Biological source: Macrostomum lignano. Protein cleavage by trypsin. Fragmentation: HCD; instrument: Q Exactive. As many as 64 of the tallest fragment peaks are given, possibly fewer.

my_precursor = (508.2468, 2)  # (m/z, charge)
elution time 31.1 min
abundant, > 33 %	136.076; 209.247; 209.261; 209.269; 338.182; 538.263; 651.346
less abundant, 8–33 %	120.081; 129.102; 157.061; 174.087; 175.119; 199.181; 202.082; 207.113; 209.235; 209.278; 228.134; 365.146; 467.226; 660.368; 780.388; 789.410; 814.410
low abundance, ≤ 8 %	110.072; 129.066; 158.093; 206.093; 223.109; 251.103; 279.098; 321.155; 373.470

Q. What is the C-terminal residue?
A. The residue is arginine (R).

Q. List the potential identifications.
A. NSYLAEYR (prob. 99%)

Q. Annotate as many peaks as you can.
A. 136.076 is imm(Y) | 158.093 is y1-NH3 | 174.087 is a2 | 175.119 is y1 | 202.082 is b2 | 223.109 is internal-SY-CO | 251.103 is internal-SY | 321.155 is y2-NH3 | 338.182 is y2 | 365.146 is b3 | 467.226 is y3 | 538.263 is y4 | 651.346 is y5 | 814.410 is y6

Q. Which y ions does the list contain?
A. y1, y2, y3, y4, y5 and y6.

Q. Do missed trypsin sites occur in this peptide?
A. No missed cleavages.